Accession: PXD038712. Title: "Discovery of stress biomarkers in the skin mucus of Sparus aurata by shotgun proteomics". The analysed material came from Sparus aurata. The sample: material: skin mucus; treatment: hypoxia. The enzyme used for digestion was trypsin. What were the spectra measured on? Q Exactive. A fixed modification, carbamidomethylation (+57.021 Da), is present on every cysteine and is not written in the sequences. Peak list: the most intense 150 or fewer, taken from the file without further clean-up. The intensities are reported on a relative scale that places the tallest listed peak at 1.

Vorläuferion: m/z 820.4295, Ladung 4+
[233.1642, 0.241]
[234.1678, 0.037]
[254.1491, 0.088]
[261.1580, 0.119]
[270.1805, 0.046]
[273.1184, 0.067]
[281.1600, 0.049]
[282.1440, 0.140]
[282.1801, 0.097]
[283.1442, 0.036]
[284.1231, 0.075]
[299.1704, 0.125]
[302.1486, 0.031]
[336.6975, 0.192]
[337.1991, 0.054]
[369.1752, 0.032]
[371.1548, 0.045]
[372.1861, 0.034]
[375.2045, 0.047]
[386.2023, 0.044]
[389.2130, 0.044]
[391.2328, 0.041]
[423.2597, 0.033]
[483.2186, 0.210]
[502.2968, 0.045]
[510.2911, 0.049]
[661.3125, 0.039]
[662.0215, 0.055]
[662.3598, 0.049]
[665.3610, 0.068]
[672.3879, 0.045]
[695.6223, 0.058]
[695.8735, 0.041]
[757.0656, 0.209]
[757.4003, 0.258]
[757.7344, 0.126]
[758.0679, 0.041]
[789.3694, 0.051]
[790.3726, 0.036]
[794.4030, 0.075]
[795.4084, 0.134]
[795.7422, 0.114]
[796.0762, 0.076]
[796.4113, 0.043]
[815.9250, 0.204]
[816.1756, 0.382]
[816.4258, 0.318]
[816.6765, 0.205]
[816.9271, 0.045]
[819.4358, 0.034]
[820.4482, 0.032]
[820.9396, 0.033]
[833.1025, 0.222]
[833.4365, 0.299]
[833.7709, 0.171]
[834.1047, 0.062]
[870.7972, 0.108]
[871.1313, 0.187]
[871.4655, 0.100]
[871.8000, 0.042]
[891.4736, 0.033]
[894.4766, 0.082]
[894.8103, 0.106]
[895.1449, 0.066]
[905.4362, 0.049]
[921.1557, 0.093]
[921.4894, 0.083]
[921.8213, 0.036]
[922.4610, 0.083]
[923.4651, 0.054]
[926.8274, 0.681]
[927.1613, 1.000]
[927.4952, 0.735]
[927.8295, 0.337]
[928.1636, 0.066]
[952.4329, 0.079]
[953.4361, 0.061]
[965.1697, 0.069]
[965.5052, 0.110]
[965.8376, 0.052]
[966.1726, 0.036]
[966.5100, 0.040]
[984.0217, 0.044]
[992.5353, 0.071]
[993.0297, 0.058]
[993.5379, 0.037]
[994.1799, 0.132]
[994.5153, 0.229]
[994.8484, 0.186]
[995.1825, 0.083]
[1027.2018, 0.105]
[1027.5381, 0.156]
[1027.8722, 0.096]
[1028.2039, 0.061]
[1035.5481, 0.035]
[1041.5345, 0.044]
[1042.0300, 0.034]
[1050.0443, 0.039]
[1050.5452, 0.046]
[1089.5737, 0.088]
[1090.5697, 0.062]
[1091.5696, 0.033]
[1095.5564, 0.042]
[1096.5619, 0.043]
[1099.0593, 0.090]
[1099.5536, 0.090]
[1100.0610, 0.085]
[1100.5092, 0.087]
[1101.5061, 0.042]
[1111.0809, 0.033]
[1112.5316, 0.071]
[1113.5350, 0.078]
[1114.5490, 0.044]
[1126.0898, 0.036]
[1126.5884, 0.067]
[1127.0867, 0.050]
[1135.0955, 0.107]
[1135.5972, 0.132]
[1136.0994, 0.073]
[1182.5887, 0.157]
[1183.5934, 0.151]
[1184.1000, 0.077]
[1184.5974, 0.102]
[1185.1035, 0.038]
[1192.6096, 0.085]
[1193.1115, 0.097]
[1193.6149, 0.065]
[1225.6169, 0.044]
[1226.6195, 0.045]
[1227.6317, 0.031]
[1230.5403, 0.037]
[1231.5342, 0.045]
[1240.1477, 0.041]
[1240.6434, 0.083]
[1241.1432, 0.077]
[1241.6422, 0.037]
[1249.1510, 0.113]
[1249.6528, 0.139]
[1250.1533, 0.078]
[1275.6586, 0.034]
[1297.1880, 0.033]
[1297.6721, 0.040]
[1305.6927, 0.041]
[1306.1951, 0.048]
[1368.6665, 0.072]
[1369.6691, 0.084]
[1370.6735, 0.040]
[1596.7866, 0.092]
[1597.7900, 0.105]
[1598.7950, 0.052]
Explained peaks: y5+ = 672.39, y5++ = 336.70, y16++ = 992.54, y16+++ = 662.02, y17++ = 1050.04, y19++ = 1135.10, y19+++ = 757.07, y20++ = 1192.61, y20+++ = 795.41, y21++ = 1249.15, y21+++ = 833.10, y22++ = 1305.69, y22+++ = 870.80, y23+++ = 894.48, y24+++ = 926.83, y25+++ = 965.17, y26+++ = 994.18, y27+++ = 1027.20, b3+ = 299.17, b4+ = 386.20, y16-NH3++ = 984.02, y17-NH3++ = 1041.53, y19-H2O++ = 1126.09, y19-NH3++ = 1126.59, y21-H2O++ = 1240.15, y21-NH3++ = 1240.64, y22-NH3++ = 1297.19, b3-H2O+ = 281.16, b3-NH3+ = 282.14, b4-NH3+ = 369.18, b5-H2O+ = 483.22, prec-H2O++++ = 815.93, prec-NH3++++ = 816.18, int(PAI) = 282.18, int(DPA) = 284.12, int(SDPA) = 371.15, int(PAILD) = 510.29, b3-NH3+ 13C = 283.14, y5++ 13C = 337.20, y16+++ 13C = 662.36, y19+++ 13C = 757.40, y19+++ 13C2 = 757.73, y19+++ 13C3 = 758.07, y20+++ 13C = 795.74, y20+++ 13C2 = 796.08, y20+++ 13C3 = 796.41, prec-NH3++++ 13C = 816.43, prec-NH3++++ 13C2 = 816.68, prec-NH3++++ 13C3 = 816.93, y21+++ 13C = 833.44, y21+++ 13C2 = 833.77, y21+++ 13C3 = 834.10, y22+++ 13C = 871.13, y22+++ 13C2 = 871.47, y22+++ 13C3 = 871.80, y23+++ 13C = 894.81, y23+++ 13C2 = 895.14, y24+++ 13C = 927.16, y24+++ 13C2 = 927.50, y24+++ 13C3 = 927.83, y25+++ 13C = 965.51, y25+++ 13C2 = 965.84, y25+++ 13C3 = 966.17, y16++ 13C = 993.03, y16++ 13C2 = 993.54, y26+++ 13C = 994.52, y26+++ 13C2 = 994.85, y26+++ 13C3 = 995.18, y27+++ 13C = 1027.54, y27+++ 13C2 = 1027.87, y27+++ 13C3 = 1028.20, y17-NH3++ 13C = 1042.03, y17++ 13C = 1050.55, y19-NH3++ 13C = 1127.09, y19++ 13C = 1135.60, y19++ 13C2 = 1136.10, y20++ 13C = 1193.11, y20++ 13C2 = 1193.61, y21-NH3++ 13C = 1241.14, y21-NH3++ 13C2 = 1241.64, y21++ 13C = 1249.65, y21++ 13C2 = 1250.15, y22++ 13C = 1306.20
Best candidate: QAVSDPAILDGLDLTEEERNVLIDNINRR
P(correct): 90%
Not ruled out: nothing close
PTMs: none
Formula: C138H232N42O50
Precursor error: -0.4 ppm
Share of listed intensity explained: 72%
Bonds covered: 12 of 28
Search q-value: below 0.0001
Protein: Eukaryotic translation initiation factor 2 subunit 1 (EIF2S1, A0A671U9T7)
Residues: 155-183
Order not fixed by the main ion series: Q1-A2, G11-L12, L14-D24, N25-R29